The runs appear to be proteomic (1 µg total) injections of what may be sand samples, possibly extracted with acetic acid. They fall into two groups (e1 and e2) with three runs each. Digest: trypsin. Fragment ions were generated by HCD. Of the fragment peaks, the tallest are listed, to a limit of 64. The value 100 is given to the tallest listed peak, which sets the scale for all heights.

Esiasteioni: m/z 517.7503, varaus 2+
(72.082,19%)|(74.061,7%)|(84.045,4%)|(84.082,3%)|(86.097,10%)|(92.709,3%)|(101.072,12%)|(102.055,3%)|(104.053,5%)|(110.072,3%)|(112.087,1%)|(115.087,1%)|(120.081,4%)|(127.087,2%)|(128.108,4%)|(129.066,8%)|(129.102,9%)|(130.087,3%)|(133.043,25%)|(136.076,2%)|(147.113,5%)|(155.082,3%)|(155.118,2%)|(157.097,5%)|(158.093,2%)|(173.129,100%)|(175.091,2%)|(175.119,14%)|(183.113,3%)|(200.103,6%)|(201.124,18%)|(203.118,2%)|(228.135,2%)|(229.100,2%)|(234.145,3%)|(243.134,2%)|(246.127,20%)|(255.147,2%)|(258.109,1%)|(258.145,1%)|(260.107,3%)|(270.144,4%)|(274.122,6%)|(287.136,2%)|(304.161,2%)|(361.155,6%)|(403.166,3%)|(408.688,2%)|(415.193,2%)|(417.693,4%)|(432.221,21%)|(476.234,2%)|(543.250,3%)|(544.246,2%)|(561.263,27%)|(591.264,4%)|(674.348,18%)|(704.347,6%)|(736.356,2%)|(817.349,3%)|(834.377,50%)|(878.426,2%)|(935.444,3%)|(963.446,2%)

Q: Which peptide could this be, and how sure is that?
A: TVC(cam)LEGAER (99%)

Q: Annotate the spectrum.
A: imm V (72.082), a1 (74.061), imm E-18 (84.045), imm L/I (86.097), int(GA-28) (101.072), imm E (102.055), imm R-17 (112.087), int(GA) (129.066), imm C(cam) (133.043), y1-17 (158.093), a2 (173.129), y1 (175.119), b2-18 (183.113), b2 (201.124), int(LE) (243.134), int(C(cam)L-28) (246.127), int(EGA) (258.109), int(VC(cam)) (260.107), int(C(cam)L) (274.122), y2-17 (287.136), y2 (304.161), b3 (361.155), int(C(cam)LE) (403.166), y7-18^2 (408.688), y4-17 (415.193), y7^2 (417.693), y4 (432.221), y5-18 (543.250), y5 (561.263), y6 (674.348), y7-17 (817.349), y7 (834.377)